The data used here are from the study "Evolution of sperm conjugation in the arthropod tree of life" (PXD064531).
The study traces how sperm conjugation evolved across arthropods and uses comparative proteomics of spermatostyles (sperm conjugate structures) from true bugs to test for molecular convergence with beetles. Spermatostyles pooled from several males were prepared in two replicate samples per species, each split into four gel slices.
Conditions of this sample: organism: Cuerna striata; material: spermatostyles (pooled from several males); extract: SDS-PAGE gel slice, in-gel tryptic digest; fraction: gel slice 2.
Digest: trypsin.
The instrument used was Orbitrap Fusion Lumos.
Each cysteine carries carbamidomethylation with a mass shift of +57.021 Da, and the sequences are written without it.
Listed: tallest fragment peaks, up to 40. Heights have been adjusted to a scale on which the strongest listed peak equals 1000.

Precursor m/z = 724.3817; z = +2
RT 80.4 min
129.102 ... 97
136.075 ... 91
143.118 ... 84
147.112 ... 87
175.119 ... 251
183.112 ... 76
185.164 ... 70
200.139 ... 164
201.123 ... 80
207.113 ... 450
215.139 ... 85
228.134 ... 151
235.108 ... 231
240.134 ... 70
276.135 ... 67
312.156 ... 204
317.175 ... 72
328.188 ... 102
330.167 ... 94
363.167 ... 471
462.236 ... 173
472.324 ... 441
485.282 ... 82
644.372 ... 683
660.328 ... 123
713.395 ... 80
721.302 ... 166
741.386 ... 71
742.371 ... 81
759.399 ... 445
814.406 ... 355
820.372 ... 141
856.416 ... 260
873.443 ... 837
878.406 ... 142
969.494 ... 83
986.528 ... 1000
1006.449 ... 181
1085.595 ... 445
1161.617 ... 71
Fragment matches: [(175.12, "y1"), (472.32, "y4"), (644.37, "y6"), (759.40, "y7"), (873.44, "y8"), (986.53, "y9"), (1085.60, "y10"), (235.11, "b2"), (363.17, "b3"), (462.24, "b4"), (741.39, "y7-H2O"), (742.37, "y7-NH3"), (856.42, "y8-NH3"), (969.49, "y9-NH3"), (207.11, "a2"), (200.14, "int. QV-CO"), (228.13, "int. QV"), (276.14, "int. FQ")]
Call: SFQVINN(+0.98)GDAIIR
Reliability: 0.99
PTMs: deamidation on N7
Chemical formula: C63H102N18O21
Monoisotopic mass: 1446.7467 Da
Cleavages seen: 8 of 12